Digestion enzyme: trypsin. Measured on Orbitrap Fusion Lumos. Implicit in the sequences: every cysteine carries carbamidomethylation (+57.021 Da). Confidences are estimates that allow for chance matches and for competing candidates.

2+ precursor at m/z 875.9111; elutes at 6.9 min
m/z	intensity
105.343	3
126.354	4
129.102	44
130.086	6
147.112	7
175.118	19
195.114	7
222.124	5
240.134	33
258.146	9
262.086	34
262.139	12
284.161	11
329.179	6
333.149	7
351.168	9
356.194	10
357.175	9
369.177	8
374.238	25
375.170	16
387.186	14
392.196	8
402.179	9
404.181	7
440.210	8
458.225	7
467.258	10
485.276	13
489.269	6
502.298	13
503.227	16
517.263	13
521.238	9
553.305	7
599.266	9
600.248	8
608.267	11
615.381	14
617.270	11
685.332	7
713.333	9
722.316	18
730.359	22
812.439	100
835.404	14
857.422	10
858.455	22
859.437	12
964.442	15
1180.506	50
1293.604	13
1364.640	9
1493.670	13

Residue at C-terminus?
The residue is lysine (K).

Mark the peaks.
147.112 -> y(1) +K | 262.139 -> y(2) +D | 521.238 -> y(4) +CV | 608.267 -> y(5) +S | 722.316 -> y(6) +N | 835.404 -> y(7) +L | 964.442 -> y(8) +E | 1180.506 -> y(10) +SE | 1293.604 -> y(11) +L | 1364.640 -> y(12) +A | 1493.670 -> y(13) +E | 258.146 -> b(2) +EK | 387.186 -> b(3) +E | 458.225 -> b(4) +A | 129.102 -> y(1)-H2O | 130.086 -> y(1)-NH3 | 503.227 -> y(4)-H2O | 240.134 -> b(2)-H2O | 369.177 -> b(3)-H2O | 440.210 -> b(4)-H2O | 553.305 -> b(5)-H2O | 329.179 -> internal-KEA | 357.175 -> internal-ELN

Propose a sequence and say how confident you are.
EKEALSEELNSCVDK (confident, 99%)

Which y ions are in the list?
y1, y2, y4, y5, y6, y7, y8, y10, y11, y12 and y13.

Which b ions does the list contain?
b2, b3 and b4.

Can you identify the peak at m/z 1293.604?
Ion: y(11). m/z: 1293.604. Corresponds to the last 11 residues (LSEELNSCVDK), charge 1+.

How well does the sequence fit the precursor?
The calculated value is m/z 875.9118, and the resulting error is -0.8 ppm.